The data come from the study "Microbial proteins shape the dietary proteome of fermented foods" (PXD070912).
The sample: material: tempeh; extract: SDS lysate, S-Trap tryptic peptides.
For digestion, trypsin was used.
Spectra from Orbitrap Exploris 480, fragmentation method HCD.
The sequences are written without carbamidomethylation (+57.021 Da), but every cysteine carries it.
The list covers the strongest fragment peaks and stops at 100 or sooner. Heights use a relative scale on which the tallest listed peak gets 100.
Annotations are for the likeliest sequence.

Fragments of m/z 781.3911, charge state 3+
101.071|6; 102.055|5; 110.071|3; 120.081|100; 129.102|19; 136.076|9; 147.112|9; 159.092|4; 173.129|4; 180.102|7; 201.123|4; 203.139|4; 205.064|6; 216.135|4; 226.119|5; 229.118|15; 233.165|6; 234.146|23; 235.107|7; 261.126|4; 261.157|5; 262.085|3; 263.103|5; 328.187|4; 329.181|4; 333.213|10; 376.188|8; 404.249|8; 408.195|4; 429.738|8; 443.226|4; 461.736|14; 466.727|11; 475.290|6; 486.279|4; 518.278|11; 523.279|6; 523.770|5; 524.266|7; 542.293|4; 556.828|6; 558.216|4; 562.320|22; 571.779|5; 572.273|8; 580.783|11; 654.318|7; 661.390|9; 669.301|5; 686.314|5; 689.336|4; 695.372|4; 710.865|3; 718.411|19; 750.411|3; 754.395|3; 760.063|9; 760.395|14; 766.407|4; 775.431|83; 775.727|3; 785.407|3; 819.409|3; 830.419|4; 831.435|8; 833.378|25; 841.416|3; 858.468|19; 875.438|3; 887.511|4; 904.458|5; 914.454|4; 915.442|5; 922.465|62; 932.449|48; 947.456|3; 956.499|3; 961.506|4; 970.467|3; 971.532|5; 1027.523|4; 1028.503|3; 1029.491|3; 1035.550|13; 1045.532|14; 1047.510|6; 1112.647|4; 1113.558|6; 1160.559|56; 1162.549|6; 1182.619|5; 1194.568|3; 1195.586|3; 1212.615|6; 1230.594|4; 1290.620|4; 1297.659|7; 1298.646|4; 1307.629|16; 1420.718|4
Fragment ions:
102.06 → imm. E
110.07 → imm. H
120.08 → imm. F
129.10 → y1-H2O
147.11 → y1
408.20 → y7-H2O++
461.74 → b8++
518.28 → b9++
571.78 → y10-H2O++
572.27 → y10-NH3++
580.78 → y10++
654.32 → y11++
669.30 → y6-NH3
686.31 → y6
710.87 → y12++
760.06 → precursor-CH4SO+++
760.40 → y13++
775.73 → precursor-NH3+++
833.38 → y7
904.46 → b8-H2O
922.47 → b8
1035.55 → b9
1160.56 → y10
1182.62 → b10
1307.63 → y11
1420.72 → y12
Peptide call: IREHTGEVLFPVMFSGM[Oxidation]TFK
Conf.: 90%
Monoisotopic mass: 2341.1599 Da; Precursor mass error: -3.6 ppm; Matched intensity: 42%; Backbone bonds with an ion: 7 of 19; Neutral mass: 2341.151 Da